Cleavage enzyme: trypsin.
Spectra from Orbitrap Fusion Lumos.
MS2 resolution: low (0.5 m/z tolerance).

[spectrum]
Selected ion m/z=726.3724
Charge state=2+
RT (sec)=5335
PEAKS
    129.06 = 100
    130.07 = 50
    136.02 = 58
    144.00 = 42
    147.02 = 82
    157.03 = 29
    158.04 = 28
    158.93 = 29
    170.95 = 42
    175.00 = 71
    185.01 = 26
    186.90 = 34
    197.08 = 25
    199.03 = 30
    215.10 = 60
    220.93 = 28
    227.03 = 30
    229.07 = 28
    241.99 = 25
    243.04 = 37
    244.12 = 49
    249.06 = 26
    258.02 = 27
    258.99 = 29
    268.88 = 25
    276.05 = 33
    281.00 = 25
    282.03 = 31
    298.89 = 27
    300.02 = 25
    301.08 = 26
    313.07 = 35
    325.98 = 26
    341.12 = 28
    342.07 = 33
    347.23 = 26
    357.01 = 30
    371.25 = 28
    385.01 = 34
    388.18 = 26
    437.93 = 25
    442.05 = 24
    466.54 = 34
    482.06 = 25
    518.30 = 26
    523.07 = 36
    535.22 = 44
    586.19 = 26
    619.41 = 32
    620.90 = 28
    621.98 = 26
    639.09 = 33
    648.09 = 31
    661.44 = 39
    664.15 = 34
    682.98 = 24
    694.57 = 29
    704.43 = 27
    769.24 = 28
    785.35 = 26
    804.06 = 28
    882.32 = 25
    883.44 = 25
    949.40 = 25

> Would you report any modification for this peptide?
Yes, it bears oxidation on M4.

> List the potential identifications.
LENM[+15.9949]YHLFQLK, probability 0.99

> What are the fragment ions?
147.02 [y1], 388.18 [y3], 535.22 [y4], 648.09 [y5], 785.35 [y6], 243.04 [b2], 357.01 [b3], 804.06 [b6], 129.06 [y1-H2O], 371.25 [y3-NH3], 518.30 [y4-NH3], 215.10 [a2], 136.02 [Y immonium]

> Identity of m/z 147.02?
m/z 147.02: y1, the last residue (K), charge 1+.

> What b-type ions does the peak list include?
b2, b3 and b6.

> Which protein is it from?
Spectrin beta chain, erythrocytic (SPTB, P11277), residues 1686 to 1696.

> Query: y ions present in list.
y1, y3, y4, y5 and y6.